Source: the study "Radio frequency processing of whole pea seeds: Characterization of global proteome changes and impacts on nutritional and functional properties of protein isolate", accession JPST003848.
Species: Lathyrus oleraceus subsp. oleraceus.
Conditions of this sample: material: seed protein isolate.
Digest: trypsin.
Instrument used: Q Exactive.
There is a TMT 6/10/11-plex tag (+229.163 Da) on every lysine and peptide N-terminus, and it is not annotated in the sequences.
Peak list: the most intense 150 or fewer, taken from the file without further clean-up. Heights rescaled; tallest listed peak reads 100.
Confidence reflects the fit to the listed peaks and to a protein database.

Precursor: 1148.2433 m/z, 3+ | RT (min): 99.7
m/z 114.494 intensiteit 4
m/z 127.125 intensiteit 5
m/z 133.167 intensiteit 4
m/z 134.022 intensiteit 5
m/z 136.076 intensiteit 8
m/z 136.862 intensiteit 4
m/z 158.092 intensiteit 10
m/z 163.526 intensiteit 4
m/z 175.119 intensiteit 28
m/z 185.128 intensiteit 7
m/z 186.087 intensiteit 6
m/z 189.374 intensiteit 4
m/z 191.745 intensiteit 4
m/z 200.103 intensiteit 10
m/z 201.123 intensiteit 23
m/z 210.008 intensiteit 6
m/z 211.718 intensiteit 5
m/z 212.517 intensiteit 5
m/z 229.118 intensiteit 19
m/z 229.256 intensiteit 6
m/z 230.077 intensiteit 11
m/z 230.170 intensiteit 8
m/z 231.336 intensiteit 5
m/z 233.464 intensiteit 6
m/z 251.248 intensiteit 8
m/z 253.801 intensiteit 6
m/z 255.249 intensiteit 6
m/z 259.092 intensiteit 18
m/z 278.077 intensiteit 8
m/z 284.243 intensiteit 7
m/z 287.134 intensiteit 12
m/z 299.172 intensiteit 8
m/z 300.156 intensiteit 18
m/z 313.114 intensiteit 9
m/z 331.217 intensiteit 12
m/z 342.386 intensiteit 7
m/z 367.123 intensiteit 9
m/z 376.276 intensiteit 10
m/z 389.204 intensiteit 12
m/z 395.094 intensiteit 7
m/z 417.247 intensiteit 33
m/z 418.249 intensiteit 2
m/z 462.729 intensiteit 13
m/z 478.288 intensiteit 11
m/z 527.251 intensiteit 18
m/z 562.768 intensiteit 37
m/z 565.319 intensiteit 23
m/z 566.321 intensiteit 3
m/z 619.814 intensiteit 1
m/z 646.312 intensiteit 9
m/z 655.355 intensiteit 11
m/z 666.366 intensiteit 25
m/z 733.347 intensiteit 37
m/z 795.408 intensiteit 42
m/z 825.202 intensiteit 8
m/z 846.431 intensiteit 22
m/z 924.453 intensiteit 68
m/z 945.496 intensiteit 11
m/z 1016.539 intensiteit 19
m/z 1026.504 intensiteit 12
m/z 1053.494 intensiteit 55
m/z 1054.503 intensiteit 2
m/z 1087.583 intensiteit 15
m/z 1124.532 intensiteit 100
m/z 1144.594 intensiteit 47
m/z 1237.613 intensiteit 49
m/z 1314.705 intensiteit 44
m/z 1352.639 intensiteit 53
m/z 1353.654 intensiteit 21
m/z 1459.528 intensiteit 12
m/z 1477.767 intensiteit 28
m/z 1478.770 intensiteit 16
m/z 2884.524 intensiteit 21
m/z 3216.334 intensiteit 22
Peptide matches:
* TFSTEEEAIDLANDTVYGLGAAVISNDLER 0.99
Mods: only the fixed ones
Intensity explained: 74%
Cleavages seen: 21 of 29
Organism: Pisum sativum
Residues whose order the peaks leave open: L11-V16, G18-L19, N26-D27, L28-E29
Explained peaks: 175.119 (y1), 417.247 (y3), 646.312 (y5), 733.347 (y6), 846.431 (y7), 945.496 (y8), 1016.539 (y9), 1087.583 (y10), 1144.594 (y11), 1314.705 (y13), 1477.767 (y14), 331.217 (b1), 478.288 (b2), 565.319 (b3), 666.366 (b4), 795.408 (b5), 924.453 (b6), 1053.494 (b7), 1124.532 (b8), 1237.613 (b9), 1352.639 (b10), 158.092 (y1-NH3), 287.134 (y2-NH3), 185.128 (int(AI)), 186.087 (int(AN)), 200.103 (int(GAA)), 201.123 (int(TV)), 229.118 (int(ID)), 230.077 (int(ND)), 259.092 (int(EE)), 299.172 (int(LAN)), 300.156 (int(AID)), 136.076 (imm(Y)), 230.170 (whole tag), 127.125 (tag reporter), 418.249 (y3+i), 566.321 (b3+i), 1054.503 (b7+i), 1478.770 (y14+i)